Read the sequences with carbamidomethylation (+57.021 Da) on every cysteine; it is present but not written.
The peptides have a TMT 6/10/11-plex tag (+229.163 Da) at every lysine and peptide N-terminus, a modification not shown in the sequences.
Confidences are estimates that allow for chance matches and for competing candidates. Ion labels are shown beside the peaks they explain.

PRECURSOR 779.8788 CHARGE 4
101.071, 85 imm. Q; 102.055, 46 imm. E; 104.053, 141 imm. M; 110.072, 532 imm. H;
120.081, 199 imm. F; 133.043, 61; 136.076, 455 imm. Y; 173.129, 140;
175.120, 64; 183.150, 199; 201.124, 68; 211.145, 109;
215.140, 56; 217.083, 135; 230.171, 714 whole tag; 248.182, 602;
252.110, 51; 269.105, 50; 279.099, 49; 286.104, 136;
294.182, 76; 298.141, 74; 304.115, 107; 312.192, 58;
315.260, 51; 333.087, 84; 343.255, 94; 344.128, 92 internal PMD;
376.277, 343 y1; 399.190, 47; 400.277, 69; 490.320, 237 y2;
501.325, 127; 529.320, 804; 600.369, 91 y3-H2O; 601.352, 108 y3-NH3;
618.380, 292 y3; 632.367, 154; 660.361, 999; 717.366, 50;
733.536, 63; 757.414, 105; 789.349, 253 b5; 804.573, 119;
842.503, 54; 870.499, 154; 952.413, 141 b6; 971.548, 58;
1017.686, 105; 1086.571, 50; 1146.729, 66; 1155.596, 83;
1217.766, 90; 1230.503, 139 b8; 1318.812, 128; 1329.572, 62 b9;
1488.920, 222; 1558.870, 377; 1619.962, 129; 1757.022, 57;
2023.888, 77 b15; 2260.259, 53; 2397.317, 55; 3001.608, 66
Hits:
1) DEAEDYYDVITHPMDFQTVQNK	90%
Elemental formula: C132[13C]8H208N30[15N]2O46S; Monoisotopic mass: 3115.4850 Da; Bonds covered: 8 of 21; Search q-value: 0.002; Organism: Homo sapiens; Neutral mass: 3115.486 Da; Stretches of unproven order: D1-D5, Y7-D8, I10-D15, F16-V19

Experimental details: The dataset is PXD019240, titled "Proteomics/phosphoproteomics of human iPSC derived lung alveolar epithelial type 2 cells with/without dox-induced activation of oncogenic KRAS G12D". Sample from Homo sapiens. Experimental condition: strain: iPSC line with NKX2-1 GFP and SFTPC tdTomato reporters; material: iPSC-derived alveolar epithelial type 2 cells; genotype: doxycycline-inducible KRAS G12D in AAVS1; extract: whole proteome; tmt mix: doxycycline vs vehicle. Digestion was done with trypsin. Spectrometer: Q Exactive HF-X. The peak lists were processed by MaxQuant, which moves fragments of known charge to their 1+ m/z.